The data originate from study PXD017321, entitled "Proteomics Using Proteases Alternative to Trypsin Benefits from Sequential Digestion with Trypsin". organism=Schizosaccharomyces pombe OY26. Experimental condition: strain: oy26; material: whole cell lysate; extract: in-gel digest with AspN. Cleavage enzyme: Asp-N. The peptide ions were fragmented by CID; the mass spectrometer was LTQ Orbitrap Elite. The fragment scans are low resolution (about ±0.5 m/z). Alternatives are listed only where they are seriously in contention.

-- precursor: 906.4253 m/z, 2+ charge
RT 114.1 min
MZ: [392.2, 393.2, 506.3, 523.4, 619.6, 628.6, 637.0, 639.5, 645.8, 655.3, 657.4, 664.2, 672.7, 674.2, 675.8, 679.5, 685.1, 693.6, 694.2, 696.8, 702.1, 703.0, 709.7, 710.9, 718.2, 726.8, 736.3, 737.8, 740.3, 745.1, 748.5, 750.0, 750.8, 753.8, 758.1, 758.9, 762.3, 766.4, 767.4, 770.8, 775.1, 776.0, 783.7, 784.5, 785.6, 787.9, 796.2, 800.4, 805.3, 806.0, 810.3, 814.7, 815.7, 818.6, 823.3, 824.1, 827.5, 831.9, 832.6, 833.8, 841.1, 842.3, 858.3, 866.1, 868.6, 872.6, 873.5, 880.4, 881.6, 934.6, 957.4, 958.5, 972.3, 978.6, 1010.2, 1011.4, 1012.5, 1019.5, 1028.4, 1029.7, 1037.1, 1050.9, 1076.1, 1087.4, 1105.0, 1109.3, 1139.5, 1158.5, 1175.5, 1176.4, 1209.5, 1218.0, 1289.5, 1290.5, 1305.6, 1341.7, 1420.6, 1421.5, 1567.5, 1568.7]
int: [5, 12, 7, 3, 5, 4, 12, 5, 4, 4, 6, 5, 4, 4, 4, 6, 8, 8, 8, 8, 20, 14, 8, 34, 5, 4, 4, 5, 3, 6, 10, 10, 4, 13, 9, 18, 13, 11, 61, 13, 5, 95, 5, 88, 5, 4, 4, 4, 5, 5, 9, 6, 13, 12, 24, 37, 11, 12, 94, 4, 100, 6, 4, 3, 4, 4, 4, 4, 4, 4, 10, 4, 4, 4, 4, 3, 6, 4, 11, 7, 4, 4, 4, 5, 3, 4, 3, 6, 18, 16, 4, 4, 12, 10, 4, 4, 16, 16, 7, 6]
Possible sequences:
1. DANGNSNQRAFNMFIL (confidence 98%)
Molecular formula: C77H118N24O25S; Precursor error: -3.3 ppm; Bond coverage: 6 of 15; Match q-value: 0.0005; Species: Schizosaccharomyces pombe; Precursor neutral mass: 1810.836 Da
Peak annotations: 841.1 = b15++ | 784.5 = y6+ or b14++ | 767.4 = y6-NH3+ | 710.9 = b13++ | 1175.5 = b11+ | 1176.4 = b11+ isotope | 1421.5 = b13+ isotope | 1420.6 = b13+ | 1289.5 = b12+ | 766.4 = y6-H2O+ | 1028.4 = b10+ | 957.4 = b9+ | 1290.5 = b12+ isotope | 1158.5 = b11-NH3+ | 392.2 = y3+ | 958.5 = b9+ isotope | 655.3 = b7-H2O+ | 523.4 = y4+